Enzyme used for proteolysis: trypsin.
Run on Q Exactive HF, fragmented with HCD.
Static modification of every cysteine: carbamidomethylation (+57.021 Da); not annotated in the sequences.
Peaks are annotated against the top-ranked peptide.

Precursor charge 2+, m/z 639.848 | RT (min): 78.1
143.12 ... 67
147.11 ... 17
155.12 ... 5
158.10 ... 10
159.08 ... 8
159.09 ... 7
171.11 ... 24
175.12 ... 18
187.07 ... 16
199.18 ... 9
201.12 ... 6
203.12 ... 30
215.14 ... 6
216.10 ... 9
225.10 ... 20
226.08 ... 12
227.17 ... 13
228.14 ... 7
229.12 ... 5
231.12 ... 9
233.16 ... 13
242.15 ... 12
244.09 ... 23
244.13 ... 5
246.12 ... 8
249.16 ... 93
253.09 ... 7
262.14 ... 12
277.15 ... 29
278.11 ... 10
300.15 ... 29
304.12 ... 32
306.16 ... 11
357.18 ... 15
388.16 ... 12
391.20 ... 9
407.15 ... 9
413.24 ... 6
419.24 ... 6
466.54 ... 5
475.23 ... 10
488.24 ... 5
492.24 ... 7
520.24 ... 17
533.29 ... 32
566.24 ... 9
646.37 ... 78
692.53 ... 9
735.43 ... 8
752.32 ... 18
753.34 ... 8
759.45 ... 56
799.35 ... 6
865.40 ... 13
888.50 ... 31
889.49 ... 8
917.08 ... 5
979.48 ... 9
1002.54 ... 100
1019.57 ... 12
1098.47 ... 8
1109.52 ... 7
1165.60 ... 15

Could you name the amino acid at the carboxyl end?
That is arginine (R).

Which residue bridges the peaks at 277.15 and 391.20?
That is a gap of 114.05, so it matches asparagine (N) (residue mass 114.04).

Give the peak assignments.
- 175.12: y1 +R
- 306.16: y2 +M
- 419.24: y3 +L
- 533.29: y4 +N
- 646.37: y5 +I
- 759.45: y6 +I
- 888.50: y7 +E
- 1002.54: y8 +N
- 1165.60: y9 +Y
- 277.15: b2 +LY
- 391.20: b3 +N
- 520.24: b4 +E
- 249.16: a2
- 199.18: II-CO internal
- 216.10: NE-CO internal
- 226.08: NE-H2O internal
- 227.17: II internal
- 228.14: IN internal
- 244.09: NE internal
- 278.11: YN internal
- 357.18: NEI internal
- 407.15: YNE internal

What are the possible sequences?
{"LYNEIINLMR": 0.99}
Likely also present: DALLLWCQMK/2 at m/z 639.32, with y1 147.11, b2 187.07, b3 300.15, b4 413.24, y4 566.24, y5 752.32, y6 865.40